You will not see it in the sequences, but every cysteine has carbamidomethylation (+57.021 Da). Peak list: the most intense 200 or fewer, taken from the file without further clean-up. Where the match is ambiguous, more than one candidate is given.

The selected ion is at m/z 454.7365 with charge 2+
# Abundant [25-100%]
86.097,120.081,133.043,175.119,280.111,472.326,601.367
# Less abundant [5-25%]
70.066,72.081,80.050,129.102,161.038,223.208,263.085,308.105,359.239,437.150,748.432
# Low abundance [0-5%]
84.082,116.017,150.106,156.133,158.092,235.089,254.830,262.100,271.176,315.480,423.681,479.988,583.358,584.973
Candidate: CFELALR 0.99
Molecular formula: C40H65N11O11S
Intensity explained: 81%
Backbone bonds with an ion: 5 of 6
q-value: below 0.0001
Order not shown by the fragments: A5-L6
Assignments: 280.111 [a2], 601.367 [y5], 133.043 [a1], 86.097 [L/I immonium], 472.326 [y4], 120.081 [F immonium], 175.119 [y1], 359.239 [y3], 748.432 [y6], 308.105 [b2], 437.150 [b3], 583.358 [y5-H2O], 271.176 [y2-NH3], 158.092 [y1-NH3]

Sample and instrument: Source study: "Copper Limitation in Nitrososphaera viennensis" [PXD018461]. Sample organism: Nitrososphaera viennensis EN76. Sample conditions: strain: EN76; material: cells; treatment: copper limitation (TETA chelator); time: 13 days; extract: TRIzol protein extract. The peptides come from proteins digested with trypsin. Measurements were performed with Q Exactive Plus as the instrument. Charge deconvolution was applied to those fragments whose charge was readable.